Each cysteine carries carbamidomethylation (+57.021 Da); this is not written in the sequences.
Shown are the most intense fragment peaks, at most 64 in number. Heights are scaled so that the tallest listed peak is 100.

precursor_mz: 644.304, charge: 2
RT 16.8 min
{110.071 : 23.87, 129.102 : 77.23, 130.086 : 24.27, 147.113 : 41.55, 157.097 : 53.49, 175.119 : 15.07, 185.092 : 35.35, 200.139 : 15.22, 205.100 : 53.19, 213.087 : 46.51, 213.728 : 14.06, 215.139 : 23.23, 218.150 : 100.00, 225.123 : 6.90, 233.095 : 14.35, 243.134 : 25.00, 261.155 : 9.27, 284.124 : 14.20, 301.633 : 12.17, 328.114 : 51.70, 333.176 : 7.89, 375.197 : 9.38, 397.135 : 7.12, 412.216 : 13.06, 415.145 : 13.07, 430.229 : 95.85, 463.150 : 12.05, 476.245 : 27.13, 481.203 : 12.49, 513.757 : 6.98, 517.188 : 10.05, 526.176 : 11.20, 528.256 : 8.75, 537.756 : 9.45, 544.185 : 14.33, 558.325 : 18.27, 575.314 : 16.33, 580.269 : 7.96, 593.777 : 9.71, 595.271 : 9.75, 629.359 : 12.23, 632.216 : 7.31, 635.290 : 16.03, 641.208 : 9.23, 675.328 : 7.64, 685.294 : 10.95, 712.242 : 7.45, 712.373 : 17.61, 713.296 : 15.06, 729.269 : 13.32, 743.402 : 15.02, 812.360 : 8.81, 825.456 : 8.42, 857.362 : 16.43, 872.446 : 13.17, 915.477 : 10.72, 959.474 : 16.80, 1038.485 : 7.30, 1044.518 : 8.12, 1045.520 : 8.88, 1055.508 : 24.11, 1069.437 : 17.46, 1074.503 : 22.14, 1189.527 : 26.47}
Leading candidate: TMDDLHVTNNK
Certainty: confident, 99%
Modified residues: none | Formula: C52H86N16O20S | Backbone bonds with an ion: 9 of 10 | From protein: Lumican (lum.S, A0A974DB16) | Residues: 151-161 | Neutral mass: 1286.593 Da | Order not fixed by the main ion series: none
Matched peaks:
{110.071 : 23.87 "imm H", 129.102 : 77.23 "y1-H2O", 130.086 : 24.27 "y1-NH3", 147.113 : 41.55 "y1", 157.097 : 53.49 "none", 175.119 : 15.07 "none", 185.092 : 35.35 "none", 200.139 : 15.22 "none", 205.100 : 53.19 "a2", 213.087 : 46.51 "none", 213.728 : 14.06 "none", 215.139 : 23.23 "none", 218.150 : 100.00 "none", 225.123 : 6.90 "none", 233.095 : 14.35 "b2", 243.134 : 25.00 "none", 261.155 : 9.27 "y2", 284.124 : 14.20 "none", 301.633 : 12.17 "none", 328.114 : 51.70 "none", 333.176 : 7.89 "none", 375.197 : 9.38 "y3", 397.135 : 7.12 "none", 412.216 : 13.06 "none", 415.145 : 13.07 "none", 430.229 : 95.85 "none", 463.150 : 12.05 "b4", 476.245 : 27.13 "y4", 481.203 : 12.49 "int. DDLH", 513.757 : 6.98 "none", 517.188 : 10.05 "none", 526.176 : 11.20 "none", 528.256 : 8.75 "y9++", 537.756 : 9.45 "none", 544.185 : 14.33 "none", 558.325 : 18.27 "none", 575.314 : 16.33 "y5", 580.269 : 7.96 "none", 593.777 : 9.71 "y10++", 595.271 : 9.75 "none", 629.359 : 12.23 "none", 632.216 : 7.31 "none", 635.290 : 16.03 "prec-H2O++", 641.208 : 9.23 "none", 675.328 : 7.64 "none", 685.294 : 10.95 "a6", 712.242 : 7.45 "none", 712.373 : 17.61 "y6", 713.296 : 15.06 "b6", 729.269 : 13.32 "none", 743.402 : 15.02 "none", 812.360 : 8.81 "b7", 825.456 : 8.42 "y7", 857.362 : 16.43 "none", 872.446 : 13.17 "none", 915.477 : 10.72 "none", 959.474 : 16.80 "none", 1038.485 : 7.30 "y9-NH3", 1044.518 : 8.12 "none", 1045.520 : 8.88 "none", 1055.508 : 24.11 "y9", 1069.437 : 17.46 "none", 1074.503 : 22.14 "none", 1189.527 : 26.47 "none"}

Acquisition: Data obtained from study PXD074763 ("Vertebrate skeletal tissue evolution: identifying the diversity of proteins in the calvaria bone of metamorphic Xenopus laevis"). The sample material stems from Xenopus laevis. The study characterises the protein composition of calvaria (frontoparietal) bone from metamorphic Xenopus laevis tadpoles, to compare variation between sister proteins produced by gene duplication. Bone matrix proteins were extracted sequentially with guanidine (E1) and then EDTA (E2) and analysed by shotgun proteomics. Sample details: material: calvaria bone (frontoparietal); time: stage NF60 (metamorphic tadpole). enzyme=trypsin. Instrument: Q Exactive HF-X; fragmentation: HCD.